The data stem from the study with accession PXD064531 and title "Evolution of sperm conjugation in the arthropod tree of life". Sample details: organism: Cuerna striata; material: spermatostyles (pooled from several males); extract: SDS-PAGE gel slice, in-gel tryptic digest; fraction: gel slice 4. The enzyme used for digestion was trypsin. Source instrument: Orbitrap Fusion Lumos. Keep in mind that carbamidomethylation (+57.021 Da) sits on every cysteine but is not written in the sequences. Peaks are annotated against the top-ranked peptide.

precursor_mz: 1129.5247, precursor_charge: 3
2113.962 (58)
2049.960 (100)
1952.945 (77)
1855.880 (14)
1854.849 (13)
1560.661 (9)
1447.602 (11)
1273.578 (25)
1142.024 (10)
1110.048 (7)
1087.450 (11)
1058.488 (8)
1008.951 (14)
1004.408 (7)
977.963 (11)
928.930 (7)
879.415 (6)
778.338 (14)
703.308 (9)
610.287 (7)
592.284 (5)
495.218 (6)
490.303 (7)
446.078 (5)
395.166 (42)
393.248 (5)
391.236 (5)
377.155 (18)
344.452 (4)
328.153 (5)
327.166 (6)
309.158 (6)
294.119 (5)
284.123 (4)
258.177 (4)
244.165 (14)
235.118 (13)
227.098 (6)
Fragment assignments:
y(2) +PK	244.165
y(16) 2+	1008.951
y(17) +P	2113.962
b(3) +EQH	395.166
b(7)	778.338
b(12)	1273.578
y(11)-CH4SO	1447.602
y(17)-CH4SO	2049.960
b(3)-H2O	377.155
b(6)-H2O	703.308
internal GPE	284.123
internal PTQ	327.166
internal PPVV	393.248
Suggested sequence: EQHPTQGPETPAPPPVVICQRPVM[+15.9949]CCCPK (toss-up, 60%); alternatively other (toss-up, 40%)